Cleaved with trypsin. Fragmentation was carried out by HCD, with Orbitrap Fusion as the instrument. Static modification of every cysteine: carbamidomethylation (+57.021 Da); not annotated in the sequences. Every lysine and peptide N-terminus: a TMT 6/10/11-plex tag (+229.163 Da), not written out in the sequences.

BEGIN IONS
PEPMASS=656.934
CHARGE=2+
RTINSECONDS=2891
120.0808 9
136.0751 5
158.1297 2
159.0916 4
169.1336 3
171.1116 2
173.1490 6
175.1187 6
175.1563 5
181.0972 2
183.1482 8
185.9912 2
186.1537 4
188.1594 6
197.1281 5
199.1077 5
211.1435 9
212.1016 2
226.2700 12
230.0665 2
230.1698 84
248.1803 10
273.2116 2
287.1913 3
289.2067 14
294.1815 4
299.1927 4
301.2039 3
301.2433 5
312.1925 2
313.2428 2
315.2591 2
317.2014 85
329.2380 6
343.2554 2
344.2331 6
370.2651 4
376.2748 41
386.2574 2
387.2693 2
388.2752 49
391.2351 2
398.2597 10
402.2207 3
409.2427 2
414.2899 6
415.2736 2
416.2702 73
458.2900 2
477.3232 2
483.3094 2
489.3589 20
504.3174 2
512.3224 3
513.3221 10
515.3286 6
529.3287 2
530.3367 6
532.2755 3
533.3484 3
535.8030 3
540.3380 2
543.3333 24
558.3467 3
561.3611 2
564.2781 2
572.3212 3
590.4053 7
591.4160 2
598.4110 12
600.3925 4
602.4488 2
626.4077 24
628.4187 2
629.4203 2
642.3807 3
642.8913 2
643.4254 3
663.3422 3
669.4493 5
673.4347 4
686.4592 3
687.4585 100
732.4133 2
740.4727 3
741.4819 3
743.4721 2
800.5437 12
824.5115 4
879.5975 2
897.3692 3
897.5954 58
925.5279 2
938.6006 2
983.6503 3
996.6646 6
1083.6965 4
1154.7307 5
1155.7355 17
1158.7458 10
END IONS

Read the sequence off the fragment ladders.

Converting the precursor at m/z 656.934 (2+) to neutral mass gives 1311.853 Da.

y ladder, starting at 19.018 for water plus a proton, read from the C-terminus:
y1 376.2748: +357.2570 = K(+229.16)
y2 489.3589: +113.0841 = L/I
y3 590.4053: +101.0464 = T
y4 687.4585: +97.0532 = P
y5 800.5437: +113.0852 = L/I
y6 897.5954: +97.0517 = P
y7 996.6646: +99.0692 = V
Delta mass, final y ion to intact peptide (MH+): 316.20 = S with the terminal +229.16

b ladder as read from the N-terminus, with a proton (1.007) as the base:
b1 317.2014: +316.1941 = S with the terminal +229.16
b2 416.2702: +99.0688 = V
b3 513.3221: +97.0519 = P
b4 626.4077: +113.0856 = L/I
b6 824.5115: +198.1038 = a gap that may be P + T (this step gives no order)
End of the b ladder to MH+ - H2O: 470.34 = a gap that may be K(+229.16) + L/I (this step gives no order)

The peptide matched here is SVPLPTLK; its mass is calculated as 1311.853 Da. The masses do not tell L from I, so that choice is not read from the ladders.

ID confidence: very high, 99%
Labelled peaks: 169.1336: int(VP-CO), 171.1116: int(PT-CO), 181.0972: int(PT-H2O), 183.1482: int(PL-CO), 197.1281: int(VP), 199.1077: int(PT), 211.1435: int(PL), 230.1698: whole tag, 289.2067: a1, 294.1815: int(LPT-H2O), 312.1925: int(LPT), 317.2014: b1, 344.2331: y4^2+, 376.2748: y1, 388.2752: a2, 398.2597: b2-H2O, 409.2427: int(PLPT), 416.2702: b2, 489.3589: y2, 513.3221: b3, 590.4053: y3, 598.4110: a4, 626.4077: b4, 669.4493: y4-H2O, 687.4585: y4, 800.5437: y5, 824.5115: b6, 897.5954: y6, 996.6646: y7